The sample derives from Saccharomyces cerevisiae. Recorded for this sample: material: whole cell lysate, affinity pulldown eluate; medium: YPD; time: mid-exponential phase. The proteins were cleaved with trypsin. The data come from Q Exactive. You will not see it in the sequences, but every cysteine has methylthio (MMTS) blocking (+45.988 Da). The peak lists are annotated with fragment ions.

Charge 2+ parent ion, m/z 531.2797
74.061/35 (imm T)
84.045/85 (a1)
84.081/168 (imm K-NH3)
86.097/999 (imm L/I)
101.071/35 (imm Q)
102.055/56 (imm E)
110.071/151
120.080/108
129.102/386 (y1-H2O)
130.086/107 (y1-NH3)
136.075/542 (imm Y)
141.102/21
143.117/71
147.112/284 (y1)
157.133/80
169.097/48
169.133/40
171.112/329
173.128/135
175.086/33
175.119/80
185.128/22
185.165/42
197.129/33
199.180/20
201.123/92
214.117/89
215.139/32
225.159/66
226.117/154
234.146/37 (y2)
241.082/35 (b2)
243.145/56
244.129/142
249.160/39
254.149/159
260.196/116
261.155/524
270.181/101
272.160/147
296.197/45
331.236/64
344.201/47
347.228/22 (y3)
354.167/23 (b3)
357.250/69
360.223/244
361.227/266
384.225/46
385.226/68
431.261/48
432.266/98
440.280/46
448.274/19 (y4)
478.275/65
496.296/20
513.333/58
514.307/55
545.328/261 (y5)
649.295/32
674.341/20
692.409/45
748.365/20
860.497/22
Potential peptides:
#1 [Gln->pyro-Glu]-QELYPTLSK, probability 99%
Mods: cyclisation to pyroglutamate on the N-terminus; Share of listed intensity explained: 42%; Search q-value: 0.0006; Protein: U3 small nucleolar RNA-associated protein 20 (UTP20, P35194); Neutral mass: 1060.545 Da